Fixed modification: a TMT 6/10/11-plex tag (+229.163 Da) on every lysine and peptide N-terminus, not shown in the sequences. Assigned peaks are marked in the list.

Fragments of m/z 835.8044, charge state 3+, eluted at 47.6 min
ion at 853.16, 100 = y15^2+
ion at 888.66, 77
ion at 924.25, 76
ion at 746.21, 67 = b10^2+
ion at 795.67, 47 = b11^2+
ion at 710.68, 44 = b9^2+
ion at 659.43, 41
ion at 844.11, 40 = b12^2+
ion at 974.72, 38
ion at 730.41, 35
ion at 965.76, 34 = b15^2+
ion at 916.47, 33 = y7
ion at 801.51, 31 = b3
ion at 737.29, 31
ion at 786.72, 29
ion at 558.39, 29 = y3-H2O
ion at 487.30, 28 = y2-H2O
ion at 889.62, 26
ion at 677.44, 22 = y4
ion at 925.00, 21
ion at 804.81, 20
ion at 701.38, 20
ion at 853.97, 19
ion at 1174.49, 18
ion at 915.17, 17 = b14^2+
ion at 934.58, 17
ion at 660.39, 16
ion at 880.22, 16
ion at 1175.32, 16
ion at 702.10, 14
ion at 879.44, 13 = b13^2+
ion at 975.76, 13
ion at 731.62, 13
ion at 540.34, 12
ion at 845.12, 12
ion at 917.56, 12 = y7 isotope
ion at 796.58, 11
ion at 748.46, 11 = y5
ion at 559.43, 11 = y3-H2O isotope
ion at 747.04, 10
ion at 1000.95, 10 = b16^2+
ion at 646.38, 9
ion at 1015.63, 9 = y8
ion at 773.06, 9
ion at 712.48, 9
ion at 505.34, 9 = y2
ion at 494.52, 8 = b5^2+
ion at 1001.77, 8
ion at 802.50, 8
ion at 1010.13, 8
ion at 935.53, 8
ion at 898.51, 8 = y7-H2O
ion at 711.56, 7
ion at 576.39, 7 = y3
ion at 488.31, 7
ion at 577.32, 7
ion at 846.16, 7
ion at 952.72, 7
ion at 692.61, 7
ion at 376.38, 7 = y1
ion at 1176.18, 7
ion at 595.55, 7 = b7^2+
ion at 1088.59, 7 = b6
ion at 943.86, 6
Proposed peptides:
#1 TLKGETTTEAVD(-18.01)AATAEK | 0.55
#2 TLKGETTTE(-18.01)AVDAATAEK | 0.10
#3 TLKGETTT(-18.01)EAVDAATAEK | 0.10
#4 TLKGETTTEAVDAAT(-18.01)AEK | 0.05

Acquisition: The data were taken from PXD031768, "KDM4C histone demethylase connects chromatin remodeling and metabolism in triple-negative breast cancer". The biological source of the sample is Homo sapiens. Recorded for this sample: extract: KDM4C chromatin immunoprecipitation (RIME). The peptides result from digestion with trypsin. Which instrument and fragmentation? LTQ Orbitrap Velos and CID. MS2 resolution: low (0.5 m/z tolerance).